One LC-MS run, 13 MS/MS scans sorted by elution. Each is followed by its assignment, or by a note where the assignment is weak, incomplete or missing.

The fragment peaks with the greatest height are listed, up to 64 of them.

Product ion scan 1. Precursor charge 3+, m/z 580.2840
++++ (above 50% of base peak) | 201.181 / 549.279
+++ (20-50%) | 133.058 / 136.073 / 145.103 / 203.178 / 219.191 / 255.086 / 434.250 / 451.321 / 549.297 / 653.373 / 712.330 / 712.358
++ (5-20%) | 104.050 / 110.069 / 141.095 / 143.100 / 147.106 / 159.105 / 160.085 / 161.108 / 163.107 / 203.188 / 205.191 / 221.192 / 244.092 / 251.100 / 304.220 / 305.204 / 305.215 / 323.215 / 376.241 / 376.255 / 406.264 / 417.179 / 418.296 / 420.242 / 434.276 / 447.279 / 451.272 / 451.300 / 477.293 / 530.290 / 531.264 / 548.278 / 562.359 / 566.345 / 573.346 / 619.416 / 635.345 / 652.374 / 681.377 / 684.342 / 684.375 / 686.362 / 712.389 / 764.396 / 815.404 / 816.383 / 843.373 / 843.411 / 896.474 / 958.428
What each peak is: [(451.321, "y1"), (566.345, "y2"), (653.373, "y3"), (896.474, "y5"), (434.250, "b1"), (549.279, "b2"), (712.358, "b3"), (843.373, "b4"), (958.428, "b5"), (764.396, "y4-NH3"), (531.264, "b2-H2O"), (406.264, "a1"), (684.342, "a3"), (104.050, "imm. M"), (136.073, "imm. Y"), (305.215, "whole tag")]
Peptide matches:
- (itraq8)-EDYMN(deam)QSDK(itraq8) (0.60)
- (itraq8)-EDYMNQSDK(itraq8) via the M+1 peak (0.30)
- (itraq8)-EDYMNQ(deam)SDK(itraq8) (0.10)
Neutral mass: 1737.830 Da

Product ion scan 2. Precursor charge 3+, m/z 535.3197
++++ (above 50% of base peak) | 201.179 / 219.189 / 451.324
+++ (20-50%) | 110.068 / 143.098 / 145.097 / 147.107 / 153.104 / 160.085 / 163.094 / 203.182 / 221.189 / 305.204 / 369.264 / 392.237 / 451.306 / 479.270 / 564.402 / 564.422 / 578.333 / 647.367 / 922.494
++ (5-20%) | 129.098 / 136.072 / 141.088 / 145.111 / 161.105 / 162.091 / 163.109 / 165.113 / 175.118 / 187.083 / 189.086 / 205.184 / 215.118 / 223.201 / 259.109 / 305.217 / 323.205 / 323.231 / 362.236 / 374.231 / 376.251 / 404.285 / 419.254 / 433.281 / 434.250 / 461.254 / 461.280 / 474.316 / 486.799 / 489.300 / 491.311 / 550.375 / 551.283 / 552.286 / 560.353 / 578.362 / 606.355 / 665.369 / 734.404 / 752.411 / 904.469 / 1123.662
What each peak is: [(451.324, "y1"), (564.402, "y2"), (606.355, "y9(2+)"), (392.237, "b1"), (479.270, "b2"), (578.333, "b3"), (665.369, "b4"), (752.411, "b5"), (461.280, "y6-NH3(2+)"), (461.254, "b2-H2O"), (647.367, "b4-H2O"), (734.404, "b5-H2O"), (922.494, "b7-H2O")]
Peptide matches:
- (itraq8)-SSVSSSTVLK(itraq8) via the M+1 peak (0.99)
Formula: C55[13C]14H123N17[15N]2O23 | Bonds covered: 7 of 9 | Neutral mass: 1602.937 Da (M+1 peak)

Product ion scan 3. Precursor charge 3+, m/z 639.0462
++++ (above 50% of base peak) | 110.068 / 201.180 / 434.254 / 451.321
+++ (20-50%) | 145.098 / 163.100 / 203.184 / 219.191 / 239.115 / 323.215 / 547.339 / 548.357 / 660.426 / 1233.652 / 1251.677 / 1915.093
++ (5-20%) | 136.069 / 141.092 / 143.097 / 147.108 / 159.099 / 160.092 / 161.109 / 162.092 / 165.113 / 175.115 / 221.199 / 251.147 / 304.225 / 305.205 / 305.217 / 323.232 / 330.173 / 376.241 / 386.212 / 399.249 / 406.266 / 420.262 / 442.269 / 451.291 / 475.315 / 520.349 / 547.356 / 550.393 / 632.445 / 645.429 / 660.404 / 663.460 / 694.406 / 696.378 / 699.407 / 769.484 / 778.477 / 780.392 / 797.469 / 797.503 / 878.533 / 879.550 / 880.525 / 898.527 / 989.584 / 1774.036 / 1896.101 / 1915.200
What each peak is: [(451.321, "y1"), (550.393, "y2"), (663.460, "y3"), (879.550, "y5"), (434.254, "b1"), (547.339, "b2"), (660.426, "b3"), (797.469, "b4"), (399.249, "b4(2+)"), (898.527, "b5"), (1251.677, "b8"), (880.525, "b5-H2O"), (1233.652, "b8-H2O"), (406.266, "a1")]
Peptide matches:
- (itraq8)-EILHTHTDLVK(itraq8) via the M+1 peak (0.99)
Formula: C72[13C]14H144N22[15N]2O24 | Bonds covered: 9 of 10 | Neutral mass: 1914.117 Da (M+1 peak)

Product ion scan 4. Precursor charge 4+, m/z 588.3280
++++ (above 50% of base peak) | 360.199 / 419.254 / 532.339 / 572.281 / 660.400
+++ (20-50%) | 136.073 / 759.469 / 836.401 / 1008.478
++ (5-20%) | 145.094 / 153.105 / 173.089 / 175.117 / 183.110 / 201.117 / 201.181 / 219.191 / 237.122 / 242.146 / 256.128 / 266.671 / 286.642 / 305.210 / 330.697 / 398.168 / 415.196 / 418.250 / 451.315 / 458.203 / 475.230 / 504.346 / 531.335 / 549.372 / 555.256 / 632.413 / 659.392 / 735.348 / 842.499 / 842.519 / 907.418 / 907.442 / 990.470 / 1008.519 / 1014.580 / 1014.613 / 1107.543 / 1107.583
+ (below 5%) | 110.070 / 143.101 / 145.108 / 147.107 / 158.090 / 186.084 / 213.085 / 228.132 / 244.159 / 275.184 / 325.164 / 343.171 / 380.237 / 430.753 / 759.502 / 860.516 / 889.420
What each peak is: [(175.117, "y1"), (532.339, "b2"), (660.400, "b3"), (860.516, "b5"), (158.090, "y1-NH3"), (842.499, "b5-H2O"), (504.346, "a2"), (632.413, "a3"), (305.210, "whole tag")]
Peptide matches:
- (itraq8)-QVQLSESEIRQLC(cam)LVSR via the M+1 peak (0.45)
- (itraq8)-LGANSLLDIVVFGRAC(cam)ANR (0.05)
- something unlisted (0.50)
The fragments do not clearly separate these candidates.
Neutral mass: 2349.283 Da (M+1 peak)

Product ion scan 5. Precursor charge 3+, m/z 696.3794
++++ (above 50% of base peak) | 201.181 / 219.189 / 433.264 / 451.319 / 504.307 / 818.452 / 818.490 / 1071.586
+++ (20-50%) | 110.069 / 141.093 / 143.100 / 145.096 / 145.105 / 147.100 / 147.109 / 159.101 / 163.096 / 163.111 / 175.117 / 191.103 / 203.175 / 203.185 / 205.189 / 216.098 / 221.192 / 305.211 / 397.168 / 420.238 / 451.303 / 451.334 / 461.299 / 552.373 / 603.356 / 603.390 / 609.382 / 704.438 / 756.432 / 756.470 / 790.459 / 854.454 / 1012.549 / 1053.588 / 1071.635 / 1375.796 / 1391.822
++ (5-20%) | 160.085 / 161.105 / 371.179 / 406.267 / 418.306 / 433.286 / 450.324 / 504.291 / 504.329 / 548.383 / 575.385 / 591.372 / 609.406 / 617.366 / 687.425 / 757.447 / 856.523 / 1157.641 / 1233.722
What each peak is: [(451.319, "y1"), (552.373, "y2"), (609.382, "y3"), (756.470, "y4"), (1071.586, "y7"), (433.264, "b1"), (504.307, "b2"), (704.438, "b4"), (818.452, "b5"), (591.372, "y3-H2O"), (1053.588, "y7-H2O"), (575.385, "a3"), (305.211, "whole tag")]
Peptide matches:
- (itraq8)-QAVTNPTN(deam)TVFGTK(itraq8) (0.65)
- (itraq8)-QAVTNPTNTVFGTK(itraq8) via the M+1 peak (0.20)
- something unlisted (0.15)
The extra dalton could be deamidation or an isotope peak.
Neutral mass: 2086.116 Da

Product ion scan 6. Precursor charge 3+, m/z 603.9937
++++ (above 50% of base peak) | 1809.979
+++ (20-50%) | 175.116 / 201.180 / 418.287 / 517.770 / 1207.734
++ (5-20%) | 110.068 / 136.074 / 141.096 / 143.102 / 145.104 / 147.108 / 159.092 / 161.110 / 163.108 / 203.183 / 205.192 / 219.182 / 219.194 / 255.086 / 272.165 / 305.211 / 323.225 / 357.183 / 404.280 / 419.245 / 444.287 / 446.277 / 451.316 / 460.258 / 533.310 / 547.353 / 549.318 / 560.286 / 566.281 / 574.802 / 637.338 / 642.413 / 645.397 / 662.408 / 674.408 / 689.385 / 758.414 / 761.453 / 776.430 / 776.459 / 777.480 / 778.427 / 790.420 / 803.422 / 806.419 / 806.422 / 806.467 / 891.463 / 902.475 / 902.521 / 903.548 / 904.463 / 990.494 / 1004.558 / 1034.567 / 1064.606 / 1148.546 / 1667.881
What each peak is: [(175.116, "y1"), (549.318, "y4"), (662.408, "y5"), (776.430, "y6"), (891.463, "y7"), (1004.558, "y8"), (806.422, "b4"), (460.258, "b5(2+)"), (517.770, "b6(2+)"), (574.802, "b7(2+)"), (902.475, "b5-NH3"), (566.281, "b7-NH3(2+)"), (778.427, "a4"), (305.211, "whole tag")]
Peptide matches:
- (itraq8)-RESELN(deam)NINFLR (0.99)
Formula: C71[13C]7H128N23[15N]O25 | Bonds covered: 6 of 11 | Neutral mass: 1808.959 Da

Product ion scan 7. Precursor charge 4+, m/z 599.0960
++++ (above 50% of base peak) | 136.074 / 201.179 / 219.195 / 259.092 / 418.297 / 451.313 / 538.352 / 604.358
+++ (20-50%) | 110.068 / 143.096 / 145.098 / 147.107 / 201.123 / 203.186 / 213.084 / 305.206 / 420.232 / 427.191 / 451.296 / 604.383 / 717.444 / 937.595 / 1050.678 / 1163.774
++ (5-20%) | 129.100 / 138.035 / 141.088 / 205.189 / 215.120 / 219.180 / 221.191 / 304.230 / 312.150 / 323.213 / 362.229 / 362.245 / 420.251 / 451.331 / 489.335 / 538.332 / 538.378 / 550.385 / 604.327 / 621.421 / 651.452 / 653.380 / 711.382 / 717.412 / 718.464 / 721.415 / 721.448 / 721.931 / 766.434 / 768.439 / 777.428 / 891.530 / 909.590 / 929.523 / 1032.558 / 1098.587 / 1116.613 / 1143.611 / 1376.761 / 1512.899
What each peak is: [(538.352, "y2"), (653.380, "y3"), (937.595, "b3"), (1050.678, "b4"), (1163.774, "b5"), (136.074, "imm. Y")]
Peptide matches:
- (itraq8)-K(itraq8)AEILYNAIDDSK(itraq8) via the M+1 peak (0.45)
- (itraq8)-K(itraq8)AEILYN(deam)AIDDSK(itraq8) (0.45)
The extra dalton could be deamidation or an isotope peak.
Species: Arachis hypogaea | Neutral mass: 2392.355 Da (M+1 peak)

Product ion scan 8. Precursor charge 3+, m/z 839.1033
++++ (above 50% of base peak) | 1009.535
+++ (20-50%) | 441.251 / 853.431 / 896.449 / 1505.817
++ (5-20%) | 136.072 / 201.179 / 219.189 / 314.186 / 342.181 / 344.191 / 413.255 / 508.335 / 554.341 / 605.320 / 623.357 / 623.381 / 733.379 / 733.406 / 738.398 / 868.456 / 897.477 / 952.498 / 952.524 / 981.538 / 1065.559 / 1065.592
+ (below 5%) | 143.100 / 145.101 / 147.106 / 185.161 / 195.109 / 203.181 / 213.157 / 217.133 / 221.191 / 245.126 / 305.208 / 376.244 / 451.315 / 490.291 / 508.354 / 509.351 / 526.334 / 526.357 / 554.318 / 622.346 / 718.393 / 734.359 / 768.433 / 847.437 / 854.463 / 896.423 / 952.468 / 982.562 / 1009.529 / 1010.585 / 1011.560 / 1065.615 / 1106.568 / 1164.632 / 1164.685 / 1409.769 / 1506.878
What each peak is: [(451.315, "y1"), (508.335, "y2"), (623.357, "y3"), (738.398, "y4"), (853.431, "y5"), (952.498, "y6"), (1065.559, "y7"), (1164.632, "y8"), (1505.817, "y11"), (376.244, "b1"), (490.291, "b2"), (605.320, "b3"), (733.379, "b4"), (896.449, "b5"), (1009.529, "b6"), (1106.568, "b7"), (342.181, "int(PPF)"), (441.251, "int(PPFV)")]
Peptide matches:
- (itraq8)-ANDQYLPPFVIVDDN(deam)GK(itraq8) via the M+1 peak (0.90)
Formula: C100[13C]14H176N26[15N]2O35 | Bonds covered: 15 of 16 | Neutral mass: 2514.288 Da (M+1 peak)

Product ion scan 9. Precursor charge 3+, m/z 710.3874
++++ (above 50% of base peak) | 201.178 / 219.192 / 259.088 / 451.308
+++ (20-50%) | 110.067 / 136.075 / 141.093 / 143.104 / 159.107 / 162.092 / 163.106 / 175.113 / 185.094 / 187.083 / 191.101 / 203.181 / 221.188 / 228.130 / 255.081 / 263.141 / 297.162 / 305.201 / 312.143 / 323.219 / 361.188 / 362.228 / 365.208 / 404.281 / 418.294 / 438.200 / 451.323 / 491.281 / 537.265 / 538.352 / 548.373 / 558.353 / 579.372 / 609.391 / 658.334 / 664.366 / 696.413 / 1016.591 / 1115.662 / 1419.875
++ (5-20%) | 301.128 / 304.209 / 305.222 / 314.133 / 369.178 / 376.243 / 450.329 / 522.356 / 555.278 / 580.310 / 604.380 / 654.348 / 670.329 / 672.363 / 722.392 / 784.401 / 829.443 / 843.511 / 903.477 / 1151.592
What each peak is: none
Peptide matches: no reliable match
Neutral mass: 2128.140 Da

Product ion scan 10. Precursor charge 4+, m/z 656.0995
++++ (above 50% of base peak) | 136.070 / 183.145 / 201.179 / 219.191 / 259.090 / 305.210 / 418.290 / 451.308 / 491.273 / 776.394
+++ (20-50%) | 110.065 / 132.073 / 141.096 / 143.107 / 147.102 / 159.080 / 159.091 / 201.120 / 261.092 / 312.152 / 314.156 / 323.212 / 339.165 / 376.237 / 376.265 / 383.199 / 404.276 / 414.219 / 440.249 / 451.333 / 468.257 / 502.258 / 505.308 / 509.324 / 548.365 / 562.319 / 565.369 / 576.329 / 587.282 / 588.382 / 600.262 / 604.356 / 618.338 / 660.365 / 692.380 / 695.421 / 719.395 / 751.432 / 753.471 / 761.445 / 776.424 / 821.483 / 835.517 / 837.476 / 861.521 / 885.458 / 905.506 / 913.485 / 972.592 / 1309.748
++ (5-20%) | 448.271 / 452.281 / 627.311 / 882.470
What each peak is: none
Peptide matches: unidentified
Neutral mass: 2620.369 Da

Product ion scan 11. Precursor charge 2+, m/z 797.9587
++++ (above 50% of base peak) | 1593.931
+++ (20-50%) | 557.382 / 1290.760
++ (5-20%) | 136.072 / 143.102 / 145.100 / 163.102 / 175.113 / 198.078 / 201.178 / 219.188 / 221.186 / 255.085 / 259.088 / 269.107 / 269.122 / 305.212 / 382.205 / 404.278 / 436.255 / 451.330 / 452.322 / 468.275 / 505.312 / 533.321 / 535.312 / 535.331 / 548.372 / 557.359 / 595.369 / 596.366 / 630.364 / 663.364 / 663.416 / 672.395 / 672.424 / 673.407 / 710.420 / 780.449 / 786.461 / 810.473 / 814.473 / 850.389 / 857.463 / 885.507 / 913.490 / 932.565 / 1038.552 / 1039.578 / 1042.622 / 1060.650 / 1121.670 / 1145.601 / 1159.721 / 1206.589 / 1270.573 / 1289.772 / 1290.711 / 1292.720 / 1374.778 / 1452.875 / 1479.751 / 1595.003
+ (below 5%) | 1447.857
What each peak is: [(557.382, "y5"), (672.395, "y6"), (932.565, "y8"), (436.255, "b1"), (535.331, "b2"), (1038.552, "b6"), (1290.711, "b9-NH3"), (305.212, "whole tag")]
Peptide matches:
- (itraq8)-MVQFLN(deam)GIVLR (0.55)
- something unlisted (0.45)
Neutral mass: 1593.903 Da

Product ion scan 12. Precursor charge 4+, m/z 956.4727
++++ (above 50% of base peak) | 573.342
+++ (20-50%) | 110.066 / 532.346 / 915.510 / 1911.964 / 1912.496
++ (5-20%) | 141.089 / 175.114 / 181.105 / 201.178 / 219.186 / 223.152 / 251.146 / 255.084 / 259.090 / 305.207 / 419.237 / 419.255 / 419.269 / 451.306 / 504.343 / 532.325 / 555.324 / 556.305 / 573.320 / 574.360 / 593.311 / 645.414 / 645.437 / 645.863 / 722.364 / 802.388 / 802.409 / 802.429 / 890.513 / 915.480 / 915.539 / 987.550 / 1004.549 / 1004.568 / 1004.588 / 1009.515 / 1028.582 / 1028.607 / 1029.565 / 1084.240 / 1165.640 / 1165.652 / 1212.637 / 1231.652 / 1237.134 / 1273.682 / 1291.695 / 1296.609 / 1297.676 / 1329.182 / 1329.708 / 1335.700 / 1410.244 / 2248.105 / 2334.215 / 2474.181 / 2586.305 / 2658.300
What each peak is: [(573.342, "y5"), (802.409, "y7"), (915.480, "y8"), (1028.582, "y9"), (1165.640, "y10"), (2334.215, "y20"), (1231.652, "y21(2+)"), (419.255, "b1"), (532.346, "b2"), (645.414, "b3"), (890.513, "b5"), (1004.549, "b6"), (1237.134, "b18(2+)"), (2586.305, "b19"), (1329.182, "b20(2+)"), (555.324, "y5-H2O"), (556.305, "y5-NH3"), (987.550, "b6-NH3"), (1212.637, "b8-NH3"), (504.343, "a2")]
Peptide matches:
- (itraq8)-NLIMNNPQMQELMDRNPELAHILNDPSTLR via the M+1 peak (0.60)
- (itraq8)-NLIMNNPQMQELMDRN(deam)PELAHILNDPSTLR (0.10)
- (itraq8)-NLIMNNPQMQ(deam)ELMDRNPELAHILNDPSTLR (0.05)
- (itraq8)-NLIMNNPQ(deam)MQELMDRNPELAHILNDPSTLR (0.05)
Species: Arachis hypogaea | Neutral mass: 3821.862 Da (M+1 peak)

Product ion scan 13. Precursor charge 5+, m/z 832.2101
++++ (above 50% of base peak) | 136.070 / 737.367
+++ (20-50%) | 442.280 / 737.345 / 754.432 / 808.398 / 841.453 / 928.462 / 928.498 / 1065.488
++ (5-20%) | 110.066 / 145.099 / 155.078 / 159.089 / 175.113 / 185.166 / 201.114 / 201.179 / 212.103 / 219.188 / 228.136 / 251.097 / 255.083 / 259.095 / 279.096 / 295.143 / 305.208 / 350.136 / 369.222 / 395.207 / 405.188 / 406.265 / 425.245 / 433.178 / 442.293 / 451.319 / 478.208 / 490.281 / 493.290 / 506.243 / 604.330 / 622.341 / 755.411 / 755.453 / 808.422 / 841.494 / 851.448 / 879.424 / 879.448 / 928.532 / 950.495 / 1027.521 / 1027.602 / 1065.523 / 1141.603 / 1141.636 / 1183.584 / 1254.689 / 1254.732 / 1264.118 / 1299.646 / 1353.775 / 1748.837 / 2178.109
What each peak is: [(442.280, "y4"), (754.432, "y7"), (841.453, "y8"), (928.498, "y9"), (1141.603, "y11"), (1254.689, "y12"), (1353.775, "y13"), (406.265, "b1"), (493.290, "b2"), (622.341, "b3"), (737.367, "b4"), (808.398, "b5"), (879.448, "b6"), (950.495, "b7"), (1065.488, "b8"), (1748.837, "b14"), (2178.109, "b18"), (1264.118, "b21(2+)"), (425.245, "y4-NH3"), (604.330, "b3-H2O"), (851.448, "a6"), (350.136, "int(ADY)"), (395.207, "int(GVHT)")]
Peptide matches:
- (itraq8)-TSEDAAADYVQGVHTLSQYADYLVINVSSPNTPGLR via the M+1 peak (0.85)
- something unlisted (0.15)
Formula: C175[13C]7H283N48[15N]O62 | Bonds covered: 18 of 35 | Neutral mass: 4156.014 Da (M+1 peak)

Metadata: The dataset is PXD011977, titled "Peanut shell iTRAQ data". The sample was prepared from Arachis hypogaea. Experimental condition: run type: fraction series; material: shell; extract: high-pH reversed-phase peptide fraction; itraq channels: mixed treatment conditions. The proteins were cleaved with trypsin. The experiment used TripleTOF 5600 as its mass spectrometer.